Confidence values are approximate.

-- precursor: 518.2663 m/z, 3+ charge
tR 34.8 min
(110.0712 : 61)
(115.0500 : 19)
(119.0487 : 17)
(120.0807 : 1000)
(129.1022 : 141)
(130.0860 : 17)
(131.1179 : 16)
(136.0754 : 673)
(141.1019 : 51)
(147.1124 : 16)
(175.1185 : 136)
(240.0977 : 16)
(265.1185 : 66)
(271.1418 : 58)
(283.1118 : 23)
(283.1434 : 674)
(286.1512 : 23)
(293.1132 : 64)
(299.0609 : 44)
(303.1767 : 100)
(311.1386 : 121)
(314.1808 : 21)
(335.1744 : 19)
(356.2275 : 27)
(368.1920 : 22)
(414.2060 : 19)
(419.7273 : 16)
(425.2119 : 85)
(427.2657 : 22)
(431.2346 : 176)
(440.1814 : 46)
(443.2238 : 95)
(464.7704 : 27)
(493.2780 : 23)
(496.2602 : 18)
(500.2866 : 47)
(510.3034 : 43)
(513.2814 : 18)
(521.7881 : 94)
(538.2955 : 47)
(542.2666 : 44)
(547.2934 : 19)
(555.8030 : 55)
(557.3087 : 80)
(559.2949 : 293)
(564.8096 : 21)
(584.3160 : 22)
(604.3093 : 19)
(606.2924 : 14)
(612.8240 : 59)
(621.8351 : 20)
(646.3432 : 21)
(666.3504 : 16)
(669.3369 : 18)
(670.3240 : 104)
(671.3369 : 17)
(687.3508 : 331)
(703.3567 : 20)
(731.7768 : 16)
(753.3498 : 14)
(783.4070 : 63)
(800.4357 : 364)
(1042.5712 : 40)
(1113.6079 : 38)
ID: FYEAK[GG]LQQQQR, 0.99
Modifications: a diglycine remnant of ubiquitin on K5 | Calculated monoisotopic mass: 1551.7794 Da | Mass error: -1.5 ppm | Backbone bonds with an ion: 10 of 10 | Protein: Pericentriolar material 1 protein (Pcm1, Q9R0L6) | Observed mass: 1551.777 Da | Stretches of unproven order: none
Fragment ions: 120.0807 is F immonium; 283.1434 is a_2; 136.0754 is Y immonium; 800.4357 is y_6; 687.3508 is y_5; 559.2949 is y_4; 431.2346 is y_3; 175.1185 is y_1; 311.1386 is b_2; 670.3240 is y_5-NH3; 303.1767 is y_2; 443.2238 is int EAK[GG]; 521.7881 is y_7²⁺; 425.2119 is b_6-NH3²⁺; 557.3087 is y_8²⁺; 265.1185 is int YE-CO; 293.1132 is int YE; 783.4070 is y_6-NH3; 612.8240 is y_9-H2O²⁺; 440.1814 is b_3; 542.2666 is y_4-NH3; 1042.5712 is y_7; 1113.6079 is y_8; 356.2275 is int K[GG]L; 286.1512 is y_2-NH3; 427.2657 is int AK[GG]L; 314.1808 is int AK[GG]; 703.3567 is y_10²⁺; 621.8351 is y_9²⁺; 414.2060 is y_3-NH3; 513.2814 is y_7-NH3²⁺; 753.3498 is b_5

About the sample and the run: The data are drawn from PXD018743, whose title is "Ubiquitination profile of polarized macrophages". The sample was obtained from Mus musculus. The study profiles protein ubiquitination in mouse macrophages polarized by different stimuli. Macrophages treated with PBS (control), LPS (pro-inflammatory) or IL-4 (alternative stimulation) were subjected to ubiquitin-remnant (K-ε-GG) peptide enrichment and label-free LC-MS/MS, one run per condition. Recorded for this sample: material: macrophages; treatment: lipopolysaccharide; extract: K-ε-GG ubiquitin remnant peptide enrichment. The digest was prepared with trypsin. Spectra from Q Exactive, fragmentation method HCD.